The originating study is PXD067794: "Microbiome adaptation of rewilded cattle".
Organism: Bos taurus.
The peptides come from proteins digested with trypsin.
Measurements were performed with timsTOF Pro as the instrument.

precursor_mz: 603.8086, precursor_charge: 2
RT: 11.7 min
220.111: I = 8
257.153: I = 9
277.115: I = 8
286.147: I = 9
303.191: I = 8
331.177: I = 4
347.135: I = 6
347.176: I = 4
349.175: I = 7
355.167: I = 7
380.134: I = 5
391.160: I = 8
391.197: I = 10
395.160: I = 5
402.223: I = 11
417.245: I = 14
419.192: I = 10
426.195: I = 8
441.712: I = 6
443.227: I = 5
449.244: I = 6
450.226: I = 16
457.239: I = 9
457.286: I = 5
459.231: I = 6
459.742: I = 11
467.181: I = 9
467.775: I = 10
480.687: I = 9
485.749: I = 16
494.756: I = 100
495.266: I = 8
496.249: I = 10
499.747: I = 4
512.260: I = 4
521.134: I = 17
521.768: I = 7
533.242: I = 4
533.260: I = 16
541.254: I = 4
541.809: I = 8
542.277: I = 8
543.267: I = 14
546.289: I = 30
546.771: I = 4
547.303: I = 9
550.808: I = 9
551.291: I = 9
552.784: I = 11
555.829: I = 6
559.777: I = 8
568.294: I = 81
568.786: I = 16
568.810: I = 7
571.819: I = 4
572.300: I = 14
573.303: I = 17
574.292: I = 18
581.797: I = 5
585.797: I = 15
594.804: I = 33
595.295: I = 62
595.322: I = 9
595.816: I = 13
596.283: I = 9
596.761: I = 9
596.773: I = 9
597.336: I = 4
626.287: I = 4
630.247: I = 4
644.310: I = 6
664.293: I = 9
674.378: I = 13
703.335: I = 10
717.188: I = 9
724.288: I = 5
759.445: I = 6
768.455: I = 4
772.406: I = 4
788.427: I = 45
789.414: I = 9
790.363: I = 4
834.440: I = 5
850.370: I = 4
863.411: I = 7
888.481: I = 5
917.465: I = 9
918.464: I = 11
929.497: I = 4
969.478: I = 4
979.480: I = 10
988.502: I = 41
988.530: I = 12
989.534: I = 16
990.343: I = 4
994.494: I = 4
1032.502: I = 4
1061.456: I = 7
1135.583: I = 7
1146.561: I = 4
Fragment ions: [(417.245, "y3"), (546.289, "y4"), (674.378, "y5"), (788.427, "y6"), (917.465, "y7"), (459.231, "y7^2+"), (988.502, "y8"), (494.756, "y8^2+"), (1135.583, "y9"), (568.294, "y9^2+"), (419.192, "b4"), (533.242, "b5"), (790.363, "b7"), (1032.502, "b9"), (450.226, "y7-18^2+"), (485.749, "y8-18^2+"), (559.777, "y9-17^2+"), (644.310, "b6-17"), (443.227, "b8-18^2+"), (391.197, "a4"), (594.804, "precursor-18^2+"), (595.295, "precursor-17^2+")]
Ranking:
  AFAENKEIQ(deam)R 95%
Chemical formula: C52H83N15O18; Monoisotopic mass: 1205.6041 Da; Error: -1.2 ppm; Matched intensity: 45%; Backbone bonds with an ion: 8 of 9; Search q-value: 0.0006; Observed mass: 1205.603 Da; Stretches of unproven order: I8-Q9